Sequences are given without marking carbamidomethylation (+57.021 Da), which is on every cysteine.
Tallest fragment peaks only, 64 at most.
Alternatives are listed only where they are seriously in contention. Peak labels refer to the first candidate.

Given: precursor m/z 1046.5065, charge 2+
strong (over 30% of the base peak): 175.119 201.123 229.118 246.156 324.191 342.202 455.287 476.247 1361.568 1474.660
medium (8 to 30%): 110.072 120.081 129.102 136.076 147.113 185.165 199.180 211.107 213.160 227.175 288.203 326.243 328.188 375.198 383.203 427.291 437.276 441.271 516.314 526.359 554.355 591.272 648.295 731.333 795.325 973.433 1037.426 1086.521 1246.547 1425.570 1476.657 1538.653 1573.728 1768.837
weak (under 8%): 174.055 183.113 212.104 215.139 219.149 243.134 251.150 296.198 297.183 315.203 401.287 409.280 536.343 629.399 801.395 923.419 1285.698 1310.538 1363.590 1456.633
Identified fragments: 175.119 [y1], 246.156 [y2], 375.198 [y3], 476.247 [y4], 591.272 [y5], 648.295 [y6], 795.325 [y7], 1037.426 [y9], 1310.538 [y11], 1425.570 [y12], 1538.653 [y13], 229.118 [b2], 342.202 [b3], 455.287 [b4], 554.355 [b5], 731.333 [y7-CH4SO], 973.433 [y9-CH4SO], 1086.521 [y10-CH4SO], 1246.547 [y11-CH4SO], 1361.568 [y12-CH4SO], 1474.660 [y13-CH4SO], 1573.728 [y14-CH4SO], 211.107 [b2-H2O], 324.191 [b3-H2O], 437.276 [b4-H2O], 536.343 [b5-H2O], 201.123 [a2], 427.291 [a4], 526.359 [a5], 185.165 [internal VL-CO], 199.180 [internal LL-CO], 213.160 [internal VL], 227.175 [internal LL], 326.243 [internal VLL], 328.188 [internal VLD], 441.271 [internal LVLD]
Potential peptides:
* EVLLVLDCLNQM[+15.9949]GN[+0.9840]TEAR	99%
Mods: oxidation on M12 and deamidation on N14
Formula: C86H146N24O32S2
Calculated mass: 2090.9976 Da
Intensity explained: 78%
Bond coverage: 14 of 17
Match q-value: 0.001

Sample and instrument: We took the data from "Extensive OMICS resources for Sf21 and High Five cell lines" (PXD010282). Organisms in this study: Spodoptera frugiperda and Trichoplusia ni. Recorded for this sample: strain: Sf21; material: cells; extract: tryptic peptides, high pH reversed-phase prefractionated; method: MaxQuant Andromeda peak list, HCD FTMS. The peptides come from proteins digested with trypsin. Multiply charged fragments may be listed at their singly charged m/z, since the data were charge-deconvoluted.